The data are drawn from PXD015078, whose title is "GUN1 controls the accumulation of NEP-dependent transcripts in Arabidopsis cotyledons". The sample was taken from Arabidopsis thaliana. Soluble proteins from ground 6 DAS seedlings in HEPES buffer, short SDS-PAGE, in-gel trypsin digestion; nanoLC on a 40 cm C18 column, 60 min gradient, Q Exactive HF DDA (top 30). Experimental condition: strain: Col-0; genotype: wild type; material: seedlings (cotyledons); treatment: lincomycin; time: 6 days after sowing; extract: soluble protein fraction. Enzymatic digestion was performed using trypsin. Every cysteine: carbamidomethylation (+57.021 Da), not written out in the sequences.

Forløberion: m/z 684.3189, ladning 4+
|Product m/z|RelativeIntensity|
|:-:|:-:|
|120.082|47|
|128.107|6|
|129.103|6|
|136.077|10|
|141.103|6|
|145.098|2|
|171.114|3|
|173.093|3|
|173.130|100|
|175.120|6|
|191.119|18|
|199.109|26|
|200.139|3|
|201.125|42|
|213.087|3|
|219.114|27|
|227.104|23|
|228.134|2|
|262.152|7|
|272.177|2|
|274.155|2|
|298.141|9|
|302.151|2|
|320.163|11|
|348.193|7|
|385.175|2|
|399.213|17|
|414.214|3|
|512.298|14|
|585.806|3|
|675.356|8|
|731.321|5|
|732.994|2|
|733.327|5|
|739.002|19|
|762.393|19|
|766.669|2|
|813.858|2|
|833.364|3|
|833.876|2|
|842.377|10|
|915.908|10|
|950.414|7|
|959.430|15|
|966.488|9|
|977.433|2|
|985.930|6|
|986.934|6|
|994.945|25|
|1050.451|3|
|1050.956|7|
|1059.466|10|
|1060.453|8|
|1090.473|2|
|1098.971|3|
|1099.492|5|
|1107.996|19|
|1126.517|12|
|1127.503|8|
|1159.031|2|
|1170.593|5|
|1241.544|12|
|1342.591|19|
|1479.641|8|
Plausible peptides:
* TVFATPEASFGFHTDCGFSYIHSR | secure, 99%
Mods: only the fixed ones
Calculated mass: 2733.2282 Da
Cleavages seen: 20 of 23
Precursor neutral mass: 2733.246 Da
Residues the ladder does not order: T1-V2, A4-T5, G17-F18
Peak annotations: [(173.130, "a2"), (120.082, "imm. F"), (201.125, "b2"), (219.114, "FA internal"), (199.109, "TP internal"), (994.945, "y17(2+)"), (227.104, "PE internal"), (1107.996, "y19(2+)"), (762.393, "y6"), (1342.591, "y11"), (739.002, "y19(3+)"), (191.119, "FA-CO internal"), (399.213, "y3"), (959.430, "y16(2+)"), (512.298, "y4"), (1241.544, "y10"), (1126.517, "y9"), (320.163, "FAT internal"), (842.377, "y14(2+)"), (136.077, "imm. Y"), (915.908, "y15(2+)"), (1059.466, "y18(2+)"), (298.141, "PEA internal"), (966.488, "y8"), (675.356, "y5"), (1479.641, "y12"), (348.193, "b3"), (950.414, "y16-H2O(2+)"), (262.152, "y2"), (1050.956, "y18-NH3(2+)"), (986.934, "b18(2+)"), (985.930, "y17-H2O(2+)"), (175.120, "y1"), (731.321, "y12-H2O(2+)"), (1099.492, "y19-NH3(2+)"), (1050.451, "y18-H2O(2+)"), (173.093, "AT internal"), (171.114, "TP-CO internal"), (833.364, "y14-H2O(2+)"), (414.214, "YIH internal"), (302.151, "FAT-H2O internal"), (813.858, "y13(2+)"), (145.098, "AT-CO internal"), (385.175, "PEAS internal")]